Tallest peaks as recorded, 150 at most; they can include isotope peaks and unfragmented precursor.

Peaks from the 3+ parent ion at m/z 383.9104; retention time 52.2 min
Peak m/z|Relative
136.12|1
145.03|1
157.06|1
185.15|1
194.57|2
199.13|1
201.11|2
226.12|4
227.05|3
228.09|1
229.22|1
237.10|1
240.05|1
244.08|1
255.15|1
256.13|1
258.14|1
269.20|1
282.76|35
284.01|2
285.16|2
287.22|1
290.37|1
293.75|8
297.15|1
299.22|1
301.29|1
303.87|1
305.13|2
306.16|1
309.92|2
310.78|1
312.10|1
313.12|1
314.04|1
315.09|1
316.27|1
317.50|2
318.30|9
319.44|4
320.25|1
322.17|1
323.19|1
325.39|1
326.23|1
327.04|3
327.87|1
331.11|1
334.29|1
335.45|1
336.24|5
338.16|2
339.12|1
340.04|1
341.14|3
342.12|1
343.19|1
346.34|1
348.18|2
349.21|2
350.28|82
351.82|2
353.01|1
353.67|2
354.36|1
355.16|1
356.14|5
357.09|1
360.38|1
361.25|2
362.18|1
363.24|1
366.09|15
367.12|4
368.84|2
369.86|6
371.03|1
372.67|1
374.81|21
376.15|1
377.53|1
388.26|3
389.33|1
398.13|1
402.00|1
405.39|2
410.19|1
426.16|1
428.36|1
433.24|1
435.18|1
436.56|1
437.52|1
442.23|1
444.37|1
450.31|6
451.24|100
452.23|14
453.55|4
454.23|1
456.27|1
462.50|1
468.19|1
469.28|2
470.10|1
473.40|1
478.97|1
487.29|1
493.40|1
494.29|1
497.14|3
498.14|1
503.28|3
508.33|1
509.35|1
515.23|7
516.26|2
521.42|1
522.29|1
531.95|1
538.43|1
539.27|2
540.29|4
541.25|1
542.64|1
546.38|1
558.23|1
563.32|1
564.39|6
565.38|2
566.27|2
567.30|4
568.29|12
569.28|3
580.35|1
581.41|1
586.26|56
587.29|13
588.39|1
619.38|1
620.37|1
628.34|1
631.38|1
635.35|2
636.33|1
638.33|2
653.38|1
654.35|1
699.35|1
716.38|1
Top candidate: SGVSLAALK(tmtpro) (99%)
Modifications: a TMTpro tag on K9
Precursor error: +0.4 ppm
Matched intensity: 62%
Order not shown by the fragments: S1-G2, V3-A6
Assignments:
- y2 2+, 282.76
- b7 2+, 293.75
- y3 2+, 318.30
- b8 2+, 350.28
- y1, 451.24
- y1 iso1, 452.23
- y7 2+, 503.28
- b6, 515.23
- b6 iso1, 516.26
- y2, 564.39
- y2 iso1, 565.38
- b7-H2O, 568.29
- b7-H2O iso1, 569.28
- b7, 586.26
- b7 iso1, 587.29
- y3, 635.35
- y3 iso1, 636.33

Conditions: The sample was prepared from Homo sapiens. Sample details: material: retina (macular punch inferior to fovea); mixed in multiplex: post-mortem interval 12 h and 18 h, 7 donors; fraction: high pH fraction 25% acetonitrile. The digestion used trypsin. Fragmentation: CID; instrument: Orbitrap Eclipse. The fragment scans are low resolution (about ±0.5 m/z).